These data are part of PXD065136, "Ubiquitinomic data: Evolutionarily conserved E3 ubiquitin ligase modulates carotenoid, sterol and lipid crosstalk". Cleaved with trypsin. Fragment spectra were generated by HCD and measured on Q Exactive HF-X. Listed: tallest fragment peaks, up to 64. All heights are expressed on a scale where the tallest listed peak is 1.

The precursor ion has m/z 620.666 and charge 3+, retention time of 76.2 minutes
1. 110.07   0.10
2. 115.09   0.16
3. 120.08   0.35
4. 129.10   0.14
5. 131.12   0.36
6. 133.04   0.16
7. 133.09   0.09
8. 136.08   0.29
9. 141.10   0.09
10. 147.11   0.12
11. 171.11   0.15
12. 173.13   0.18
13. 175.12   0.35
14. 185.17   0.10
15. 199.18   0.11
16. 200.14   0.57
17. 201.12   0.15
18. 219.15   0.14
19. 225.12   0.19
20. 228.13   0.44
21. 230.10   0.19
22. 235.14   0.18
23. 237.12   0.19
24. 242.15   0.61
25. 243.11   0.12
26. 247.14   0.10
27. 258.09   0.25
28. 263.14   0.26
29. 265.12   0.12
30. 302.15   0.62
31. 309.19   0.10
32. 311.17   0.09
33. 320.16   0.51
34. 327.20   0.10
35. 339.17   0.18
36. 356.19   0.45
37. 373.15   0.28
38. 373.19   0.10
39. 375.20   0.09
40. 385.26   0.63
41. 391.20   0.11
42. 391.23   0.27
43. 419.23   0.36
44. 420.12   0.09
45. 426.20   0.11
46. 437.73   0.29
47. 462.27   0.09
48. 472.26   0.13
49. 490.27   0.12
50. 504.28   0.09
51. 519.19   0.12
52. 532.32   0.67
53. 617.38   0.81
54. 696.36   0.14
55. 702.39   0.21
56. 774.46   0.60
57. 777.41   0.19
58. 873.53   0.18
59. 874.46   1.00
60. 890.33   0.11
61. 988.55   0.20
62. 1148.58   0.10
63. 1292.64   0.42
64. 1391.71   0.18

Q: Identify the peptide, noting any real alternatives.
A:
1. IQNIVGSC(+57.02)DVK(+114.04)FPIR, firm, 99%

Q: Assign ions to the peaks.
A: imm(F) 120.08; imm(C(cam)) 133.04; y1+ 175.12; b2-NH3+ 225.12; b2+ 242.15; NIV internal 327.20; b3-NH3+ 339.17; b3+ 356.19; y3+ 385.26; GSC(+57.02)D internal 420.12; y4+ 532.32; y11++ 696.36; y5+ 774.46; y6+ 873.53; y7+ 988.55; y8+ 1148.58; y10+ 1292.64; y11+ 1391.71

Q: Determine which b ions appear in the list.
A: b2 and b3.

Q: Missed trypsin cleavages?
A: No site was missed.

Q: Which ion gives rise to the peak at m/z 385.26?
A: The ion y3+ accounts for m/z 385.26: the last 3 residues (PIR), charge 1+.

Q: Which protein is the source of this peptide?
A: Tbp-domain-containing protein (A0A0F7SIL3), residues 184 to 198.